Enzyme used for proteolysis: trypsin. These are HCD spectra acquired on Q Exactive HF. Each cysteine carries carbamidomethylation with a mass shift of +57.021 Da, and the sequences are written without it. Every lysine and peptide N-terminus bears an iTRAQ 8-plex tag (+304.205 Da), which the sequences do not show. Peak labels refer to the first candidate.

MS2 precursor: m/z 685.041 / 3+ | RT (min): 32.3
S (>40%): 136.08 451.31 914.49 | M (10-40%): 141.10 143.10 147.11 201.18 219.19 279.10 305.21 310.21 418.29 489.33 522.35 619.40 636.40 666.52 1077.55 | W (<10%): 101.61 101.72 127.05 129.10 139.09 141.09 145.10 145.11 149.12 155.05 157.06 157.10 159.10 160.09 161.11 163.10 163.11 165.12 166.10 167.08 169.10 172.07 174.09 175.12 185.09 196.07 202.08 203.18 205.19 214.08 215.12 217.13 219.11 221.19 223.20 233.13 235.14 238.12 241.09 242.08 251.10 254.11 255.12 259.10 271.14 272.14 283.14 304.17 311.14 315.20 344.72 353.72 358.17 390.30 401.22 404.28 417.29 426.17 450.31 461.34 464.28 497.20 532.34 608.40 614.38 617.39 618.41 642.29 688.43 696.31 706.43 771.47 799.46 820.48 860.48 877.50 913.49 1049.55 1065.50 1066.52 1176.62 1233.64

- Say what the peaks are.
  - 451.31: y1 +K
- 522.35: y2 +A
- 619.40: y3 +P
- 310.21: y3^2
- 706.43: y4 +S
- 353.72: y4^2
- 820.48: y5 +N
- 877.50: y6 +G
- 418.29: b1 +L
- 489.33: b2 +A
- 636.40: b3 +F
- 799.46: b4 +Y
- 914.49: b5 +D
- 1077.55: b6 +Y
- 1176.62: b7 +V
- 1233.64: b8 +G
- 688.43: y4-H2O
- 344.72: y4-H2O^2
- 860.48: y6-NH3
- 390.30: a1
- 461.34: a2
- 608.40: a3
- 771.47: a4
- 1049.55: a6
- 129.10: internal VG-CO
- 141.10: internal PA-CO
- 157.10: internal VG
- 167.08: internal SP-H2O
- 169.10: internal PA
- 172.07: internal GN
- 174.09: internal NS-CO
- 185.09: internal SP
- 202.08: internal NS
- 219.11: internal AF
- 241.09: internal GNS-H2O
- 251.10: internal YD-CO
- 259.10: internal GNS
- 279.10: internal YD
- 283.14: internal FY-CO
- 311.14: internal FY
- 426.17: internal FYD
- 497.20: internal AFYD
- 136.08: imm Y
- 305.21: whole tag

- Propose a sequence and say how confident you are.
  LAFYDYVGNSPAK (confident, 99%)

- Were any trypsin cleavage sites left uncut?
  Zero.

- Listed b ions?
  b1, b2, b3, b4, b5, b6, b7 and b8.